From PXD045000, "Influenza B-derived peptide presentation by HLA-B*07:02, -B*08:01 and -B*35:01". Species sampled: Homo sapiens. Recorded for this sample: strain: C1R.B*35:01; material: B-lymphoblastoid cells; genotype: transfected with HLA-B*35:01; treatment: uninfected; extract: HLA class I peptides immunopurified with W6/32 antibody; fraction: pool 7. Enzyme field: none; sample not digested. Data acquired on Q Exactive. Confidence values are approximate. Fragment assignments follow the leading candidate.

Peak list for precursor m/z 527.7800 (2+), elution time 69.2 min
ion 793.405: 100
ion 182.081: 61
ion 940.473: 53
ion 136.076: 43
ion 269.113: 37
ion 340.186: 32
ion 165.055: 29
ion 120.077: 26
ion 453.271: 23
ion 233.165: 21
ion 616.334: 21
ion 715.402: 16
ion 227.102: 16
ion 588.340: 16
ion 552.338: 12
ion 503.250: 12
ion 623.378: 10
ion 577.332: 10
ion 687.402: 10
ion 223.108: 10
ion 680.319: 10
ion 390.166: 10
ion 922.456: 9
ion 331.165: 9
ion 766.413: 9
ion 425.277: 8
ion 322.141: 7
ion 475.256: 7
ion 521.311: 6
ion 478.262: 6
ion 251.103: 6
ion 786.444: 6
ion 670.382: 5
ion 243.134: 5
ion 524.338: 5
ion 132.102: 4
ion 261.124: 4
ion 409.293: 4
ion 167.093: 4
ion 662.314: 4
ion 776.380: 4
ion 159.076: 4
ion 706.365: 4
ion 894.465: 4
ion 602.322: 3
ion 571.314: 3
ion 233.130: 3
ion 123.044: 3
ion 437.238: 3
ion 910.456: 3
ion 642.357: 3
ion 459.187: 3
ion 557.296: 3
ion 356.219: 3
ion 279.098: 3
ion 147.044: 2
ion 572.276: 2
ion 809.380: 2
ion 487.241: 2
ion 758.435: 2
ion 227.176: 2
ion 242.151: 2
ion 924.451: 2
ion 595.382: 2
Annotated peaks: 182.081 -> y(1), 269.113 -> y(2), 261.124 -> b(2), 390.166 -> b(3), 503.250 -> b(4), 616.334 -> b(5), 715.402 -> b(6), 786.444 -> b(7), 251.103 -> y(2)-H2O, 322.141 -> y(3)-H2O, 233.130 -> a(2), 475.256 -> a(4), 588.340 -> a(5), 340.186 -> int PEL, 356.219 -> int ELL, 453.271 -> int PELL, 552.338 -> int PELLV, 623.378 -> int PELLVA, 136.076 -> immonium Y
Shortlist:
1. YPELLVASY: 0.99
Chemical formula: C51H75N9O15
Calculated mass: 1053.5383 Da
Precursor error: +6.8 ppm
Intensity explained: 44%
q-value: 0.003
Protein match: Cytoplasmic dynein 1 intermediate chain 2 (DYNC1I2, Q13409)
Position in protein: 291-299
Species: Homo sapiens
Observed mass: 1053.545 Da
Order not fixed by the main ion series: Y1-P2